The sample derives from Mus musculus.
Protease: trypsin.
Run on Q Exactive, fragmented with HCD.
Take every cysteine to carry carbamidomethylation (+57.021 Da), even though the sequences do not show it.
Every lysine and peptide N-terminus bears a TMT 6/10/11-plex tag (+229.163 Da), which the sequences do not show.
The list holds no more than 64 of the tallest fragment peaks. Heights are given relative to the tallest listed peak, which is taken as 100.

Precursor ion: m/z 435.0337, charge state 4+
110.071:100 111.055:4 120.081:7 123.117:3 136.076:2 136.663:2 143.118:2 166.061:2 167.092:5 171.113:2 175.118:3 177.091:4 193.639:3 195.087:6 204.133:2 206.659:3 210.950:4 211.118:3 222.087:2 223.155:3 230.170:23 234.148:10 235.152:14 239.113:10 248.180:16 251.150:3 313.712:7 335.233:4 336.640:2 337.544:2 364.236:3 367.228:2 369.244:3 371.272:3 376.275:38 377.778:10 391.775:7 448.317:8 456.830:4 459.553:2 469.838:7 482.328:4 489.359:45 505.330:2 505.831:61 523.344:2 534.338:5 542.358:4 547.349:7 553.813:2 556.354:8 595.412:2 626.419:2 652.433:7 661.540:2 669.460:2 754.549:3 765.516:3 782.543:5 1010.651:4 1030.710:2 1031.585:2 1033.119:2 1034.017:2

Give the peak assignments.
H immonium (110.071), int LG-CO (143.118), int LG (171.113), b1++ (193.639), int TH-CO (211.118), int HL-CO (223.155), whole tag (230.170), int TH (239.113), int HL (251.150), y3++ (313.712), b4++ (335.233), y4++ (364.236), y1 (376.275), b5++ (391.775), b6++ (448.317), b2-NH3 (482.328), y2 (489.359), b7++ (505.831), b8-H2O++ (547.349), b8++ (556.354), b3-NH3 (595.412), y3 (626.419), b4-NH3 (652.433), b4 (669.460), a5 (754.549), b5-NH3 (765.516), b5 (782.543), b7 (1010.651)

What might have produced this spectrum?
RILGLLDTHLK
Match probability: 0.99

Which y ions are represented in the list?
y1, y2, y3 and y4.